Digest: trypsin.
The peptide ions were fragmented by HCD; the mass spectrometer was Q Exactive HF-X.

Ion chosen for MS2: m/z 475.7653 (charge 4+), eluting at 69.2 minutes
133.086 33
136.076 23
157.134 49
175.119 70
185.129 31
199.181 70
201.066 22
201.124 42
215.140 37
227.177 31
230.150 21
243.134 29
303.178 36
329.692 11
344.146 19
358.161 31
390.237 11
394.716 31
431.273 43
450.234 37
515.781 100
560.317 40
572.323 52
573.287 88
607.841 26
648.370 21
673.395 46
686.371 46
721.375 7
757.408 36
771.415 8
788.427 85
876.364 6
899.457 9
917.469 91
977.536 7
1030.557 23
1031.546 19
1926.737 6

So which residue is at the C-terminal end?
R = arginine.

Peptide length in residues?
16 residues in total.

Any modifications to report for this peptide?
None.

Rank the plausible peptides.
TKLDDLALLEDLEKQR
Chance of being right: 0.99

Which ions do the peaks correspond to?
515.781 -> y8++, 917.469 -> y7+, 573.287 -> b5+, 788.427 -> y6+, 199.181 -> int(LL-CO), 175.119 -> y1+, 572.323 -> y9++, 157.134 -> int(LA-CO), 673.395 -> y5+, 686.371 -> b6+, 431.273 -> y3+, 560.317 -> y4+, 450.234 -> y7-H2O++, 215.140 -> int(LE-CO), 303.178 -> y2+, 757.408 -> b7+, 394.716 -> y6++, 227.177 -> int(LL), 185.129 -> int(LA), 358.161 -> int(LED), 243.134 -> int(LE), 607.841 -> y10++, 1030.557 -> y8+, 230.150 -> b2+, 344.146 -> int(LDD), 899.457 -> y7-H2O+

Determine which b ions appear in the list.
b2, b5, b6 and b7.

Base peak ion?
The m/z 515.781 peak is y8++, meaning the last 8 residues (LEDLEKQR), charge 2+.